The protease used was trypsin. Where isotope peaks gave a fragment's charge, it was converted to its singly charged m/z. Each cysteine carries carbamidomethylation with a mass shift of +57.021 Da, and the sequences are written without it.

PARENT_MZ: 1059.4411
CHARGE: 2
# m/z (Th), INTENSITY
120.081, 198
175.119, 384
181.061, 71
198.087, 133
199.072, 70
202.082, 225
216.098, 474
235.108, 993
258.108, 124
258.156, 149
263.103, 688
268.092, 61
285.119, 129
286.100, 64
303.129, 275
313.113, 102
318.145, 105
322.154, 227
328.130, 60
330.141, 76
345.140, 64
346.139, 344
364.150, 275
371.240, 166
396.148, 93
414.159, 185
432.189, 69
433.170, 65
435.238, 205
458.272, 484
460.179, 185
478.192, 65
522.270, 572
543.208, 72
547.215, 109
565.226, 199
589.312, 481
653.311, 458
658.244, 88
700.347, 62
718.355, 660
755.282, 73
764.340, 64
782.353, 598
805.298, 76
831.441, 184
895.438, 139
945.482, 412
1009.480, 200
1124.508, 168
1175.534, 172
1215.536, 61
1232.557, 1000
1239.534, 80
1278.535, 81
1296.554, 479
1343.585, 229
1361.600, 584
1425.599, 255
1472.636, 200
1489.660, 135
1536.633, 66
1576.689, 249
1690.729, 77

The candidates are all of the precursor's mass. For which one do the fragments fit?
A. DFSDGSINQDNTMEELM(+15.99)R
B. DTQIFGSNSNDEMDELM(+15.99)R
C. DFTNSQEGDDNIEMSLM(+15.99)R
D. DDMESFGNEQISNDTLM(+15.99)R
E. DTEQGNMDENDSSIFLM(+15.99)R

C, peptide DFTNSQEGDDNIEMSLM(+15.99)R. In terms of matched b and y ions, the counts are 5 for A, 4 for B, 16 for C, 3 for D and 4 for E.

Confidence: almost certain, 99%
Assigned peaks:
mz,ion
120.081,immonium F
175.119,y1
198.087,int. TN-H2O
202.082,int. NS
216.098,int. TN
235.108,a2
258.108,int. QE
258.156,y2-CH4SO
263.103,b2
285.119,int. TNS-H2O
303.129,int. TNS
322.154,y2
330.141,int. NSQ
345.140,int. SQE
346.139,b3-H2O
364.150,b3
371.240,y3-CH4SO
435.238,y3
458.272,y4-CH4SO
460.179,b4-H2O
478.192,b4
522.270,y4
547.215,b5-H2O
565.226,b5
589.312,y5-CH4SO
653.311,y5
718.355,y6-CH4SO
764.340,y6-H2O
782.353,y6
805.298,b7-NH3
831.441,y7-CH4SO
895.438,y7
945.482,y8-CH4SO
1009.480,y8
1124.508,y9
1175.534,y10-CH4SO
1232.557,y11-CH4SO
1239.534,y10
1278.535,y11-H2O
1296.554,y11
1361.600,y12-CH4SO
1425.599,y12
1489.660,y13-CH4SO
1536.633,y13-NH3
1576.689,y14-CH4SO
1690.729,y15-CH4SO